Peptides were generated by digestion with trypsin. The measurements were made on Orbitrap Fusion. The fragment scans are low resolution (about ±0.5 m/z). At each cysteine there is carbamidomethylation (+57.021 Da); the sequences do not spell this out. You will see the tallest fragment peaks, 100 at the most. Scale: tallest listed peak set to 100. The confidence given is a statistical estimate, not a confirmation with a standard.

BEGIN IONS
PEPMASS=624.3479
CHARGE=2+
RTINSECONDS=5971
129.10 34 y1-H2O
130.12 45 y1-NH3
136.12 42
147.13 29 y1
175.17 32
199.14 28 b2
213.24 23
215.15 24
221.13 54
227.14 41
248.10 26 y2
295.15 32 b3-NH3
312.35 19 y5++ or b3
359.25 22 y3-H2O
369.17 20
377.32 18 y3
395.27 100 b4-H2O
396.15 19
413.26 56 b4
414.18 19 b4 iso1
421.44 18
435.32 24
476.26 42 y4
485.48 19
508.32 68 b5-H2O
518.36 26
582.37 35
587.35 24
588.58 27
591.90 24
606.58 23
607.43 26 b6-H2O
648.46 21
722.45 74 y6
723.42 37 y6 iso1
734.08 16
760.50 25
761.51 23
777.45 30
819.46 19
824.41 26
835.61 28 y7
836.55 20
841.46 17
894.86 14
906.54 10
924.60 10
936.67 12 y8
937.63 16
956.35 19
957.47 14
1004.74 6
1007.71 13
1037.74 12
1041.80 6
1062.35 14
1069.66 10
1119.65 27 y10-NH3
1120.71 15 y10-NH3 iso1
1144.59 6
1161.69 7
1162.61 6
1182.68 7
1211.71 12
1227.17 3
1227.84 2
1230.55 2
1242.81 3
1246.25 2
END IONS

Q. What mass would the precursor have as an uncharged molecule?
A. Neutral mass = 2 × (m/z − 1.00728) = 1246.681 Da.

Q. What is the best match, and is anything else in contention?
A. (-17.03)-QSLTLVFVETK (prob. 0.99)

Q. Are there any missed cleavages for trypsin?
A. Zero.

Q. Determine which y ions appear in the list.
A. y1, y2, y3, y4, y6, y7 and y8.